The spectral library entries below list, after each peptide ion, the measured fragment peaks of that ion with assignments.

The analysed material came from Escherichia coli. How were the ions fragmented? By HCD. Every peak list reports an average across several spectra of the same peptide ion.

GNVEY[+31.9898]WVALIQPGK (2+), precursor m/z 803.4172
120.081 = 11
127.051 = 6
129.103 = 12 y1-H2O
130.066 = 34
136.076 = 13 Imm-Y
147.113 = 15 y1
155.046 = 8 b2-NH3
169.098 = 7
172.072 = 64 b2
186.124 = 8 y2-H2O
201.124 = 9 internal-VE-CO
204.135 = 14 y2
211.145 = 6
215.140 = 7
226.119 = 20 internal-QP
229.119 = 15 internal-VE
229.156 = 11
230.115 = 10
242.151 = 7 internal-IQ
243.146 = 13 a3
244.130 = 9
265.119 = 8
269.129 = 6
271.141 = 33 b3
292.130 = 6
301.188 = 100 y3
383.155 = 8 b4-NH3
400.184 = 14 b4
411.237 = 18 y4-H2O
412.220 = 30 y4-NH3
413.165 = 12
429.247 = 14 y4
530.281 = 8
542.332 = 11 y5
655.415 = 11 y6
726.454 = 28 y7
825.524 = 14 y8
1011.605 = 9 y9
1093.523 = 8
1103.631 = 8
Conf.: 0.99